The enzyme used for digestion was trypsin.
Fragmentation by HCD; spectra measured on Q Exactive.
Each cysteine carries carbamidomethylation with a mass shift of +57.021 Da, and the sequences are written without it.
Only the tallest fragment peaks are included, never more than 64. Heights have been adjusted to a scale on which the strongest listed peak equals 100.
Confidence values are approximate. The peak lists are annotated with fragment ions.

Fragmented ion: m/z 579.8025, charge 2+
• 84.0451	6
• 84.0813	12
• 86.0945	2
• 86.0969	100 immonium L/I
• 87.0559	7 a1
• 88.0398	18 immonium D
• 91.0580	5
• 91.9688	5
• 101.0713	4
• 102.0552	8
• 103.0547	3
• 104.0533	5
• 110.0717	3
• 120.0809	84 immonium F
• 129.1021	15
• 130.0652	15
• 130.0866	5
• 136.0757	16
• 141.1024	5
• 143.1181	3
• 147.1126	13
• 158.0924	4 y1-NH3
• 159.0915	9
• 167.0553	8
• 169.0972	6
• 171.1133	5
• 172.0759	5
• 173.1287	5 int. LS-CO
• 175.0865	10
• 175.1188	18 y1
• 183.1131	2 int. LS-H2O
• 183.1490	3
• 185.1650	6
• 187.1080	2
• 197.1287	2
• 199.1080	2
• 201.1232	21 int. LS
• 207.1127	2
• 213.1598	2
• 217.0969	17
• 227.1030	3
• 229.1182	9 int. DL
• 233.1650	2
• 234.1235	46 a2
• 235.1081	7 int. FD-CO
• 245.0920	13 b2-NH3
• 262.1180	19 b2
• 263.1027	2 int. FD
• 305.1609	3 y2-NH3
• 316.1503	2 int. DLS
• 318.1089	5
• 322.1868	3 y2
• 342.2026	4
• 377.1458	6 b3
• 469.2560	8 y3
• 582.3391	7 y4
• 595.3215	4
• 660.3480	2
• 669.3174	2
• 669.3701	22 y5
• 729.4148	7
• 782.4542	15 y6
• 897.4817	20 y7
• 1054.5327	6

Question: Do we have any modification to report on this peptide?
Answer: None.

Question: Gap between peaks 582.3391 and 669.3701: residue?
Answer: Subtraction gives 87.0310, which matches the residue mass of serine (S) (87.0320).

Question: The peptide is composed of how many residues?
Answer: 9 residues in total.

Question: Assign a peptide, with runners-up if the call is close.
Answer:
  NFDLSLFFR (99%)

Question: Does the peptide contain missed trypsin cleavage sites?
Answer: Count: 0.

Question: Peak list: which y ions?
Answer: y1, y2, y3, y4, y5, y6 and y7.